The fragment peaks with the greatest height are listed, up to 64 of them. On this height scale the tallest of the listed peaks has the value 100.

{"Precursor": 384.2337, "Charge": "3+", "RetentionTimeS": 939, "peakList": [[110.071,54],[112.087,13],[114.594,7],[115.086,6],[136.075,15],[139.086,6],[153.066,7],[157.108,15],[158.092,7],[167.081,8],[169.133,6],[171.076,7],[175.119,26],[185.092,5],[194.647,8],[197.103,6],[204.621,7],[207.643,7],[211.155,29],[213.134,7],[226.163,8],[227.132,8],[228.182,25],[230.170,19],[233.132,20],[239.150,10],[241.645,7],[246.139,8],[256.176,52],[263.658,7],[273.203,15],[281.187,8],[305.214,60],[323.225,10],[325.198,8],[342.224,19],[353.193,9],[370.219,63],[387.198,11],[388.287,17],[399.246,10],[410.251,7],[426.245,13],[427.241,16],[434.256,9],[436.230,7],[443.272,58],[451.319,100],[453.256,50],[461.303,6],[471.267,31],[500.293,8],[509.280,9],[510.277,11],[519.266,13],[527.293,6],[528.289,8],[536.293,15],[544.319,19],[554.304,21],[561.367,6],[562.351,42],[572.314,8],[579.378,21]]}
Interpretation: RVNTTQK[TMTpro], very high
Elemental formula: C42[13C]7H88N14[15N]2O15
Intensity explained: 56%
Bond coverage: 5 of 6
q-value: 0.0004
Source protein: Large ribosomal subunit protein uL4 (Rpl4, Q9D8E6)
Taxon: Mus musculus
Precursor neutral mass: 1149.679 Da
Order not fixed by the main ion series: R1-V2
Assignments: 112.087 [imm R-NH3]; 226.163 [y1++]; 227.132 [b4-H2O++]; 228.182 [a2]; 239.150 [b2-NH3]; 256.176 [b2]; 305.214 [whole tag]; 342.224 [a3]; 353.193 [b3-NH3]; 370.219 [b3]; 443.272 [a4]; 451.319 [y1]; 453.256 [b4-H2O]; 471.267 [b4]; 544.319 [a5]; 554.304 [b5-H2O]; 561.367 [y2-H2O]; 562.351 [y2-NH3]; 572.314 [b5]; 579.378 [y2]

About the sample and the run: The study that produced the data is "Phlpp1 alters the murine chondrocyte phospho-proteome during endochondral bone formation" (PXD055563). The sample was taken from Mus musculus. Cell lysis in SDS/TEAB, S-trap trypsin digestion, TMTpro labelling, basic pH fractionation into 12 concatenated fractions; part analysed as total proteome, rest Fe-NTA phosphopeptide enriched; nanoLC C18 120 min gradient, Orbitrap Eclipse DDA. Sample conditions: material: chondrocytes; extract: total protein (unenriched); fraction: 05. enzyme=trypsin.